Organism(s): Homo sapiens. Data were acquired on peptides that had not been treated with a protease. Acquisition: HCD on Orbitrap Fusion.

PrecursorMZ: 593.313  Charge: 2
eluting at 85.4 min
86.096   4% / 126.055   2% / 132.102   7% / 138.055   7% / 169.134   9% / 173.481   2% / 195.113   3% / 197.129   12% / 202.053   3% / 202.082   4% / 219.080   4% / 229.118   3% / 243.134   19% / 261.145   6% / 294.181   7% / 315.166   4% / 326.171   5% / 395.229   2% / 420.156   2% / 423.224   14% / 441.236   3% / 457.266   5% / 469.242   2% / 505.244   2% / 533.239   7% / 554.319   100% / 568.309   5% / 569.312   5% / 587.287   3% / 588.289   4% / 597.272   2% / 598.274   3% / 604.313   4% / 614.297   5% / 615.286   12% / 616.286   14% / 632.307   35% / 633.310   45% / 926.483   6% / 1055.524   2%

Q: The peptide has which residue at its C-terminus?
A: Leucine or isoleucine [L/I].

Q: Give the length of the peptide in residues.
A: 11 residues long.

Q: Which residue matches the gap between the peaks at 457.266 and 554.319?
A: Observed 97.053, residue mass 97.053, matched to proline (P).

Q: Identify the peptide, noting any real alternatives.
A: AM(+15.99)SNLVPPVEL (prob. 99%)

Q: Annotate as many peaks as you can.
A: immonium L/I 86.10, y1 132.10, internal-VP-CO 169.13, internal-PP 195.11, internal-VP 197.13, internal-SN 202.08, b2 219.08, internal-VE 229.12, y2-H2O 243.13, y2 261.15, internal-VPP 294.18, internal-SNL 315.17, internal-PVE 326.17, b4 420.16, internal-PPVE 423.22, y4 457.27, b5-CH4SO 469.24, a5 505.24, b5 533.24, y5 554.32, b6-CH4SO 568.31, a6 604.31, b6-H2O 614.30, b6-NH3 615.29, b6 632.31

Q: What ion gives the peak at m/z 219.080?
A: m/z 219.080: b2, the first 2 residues (AM), charge 1+.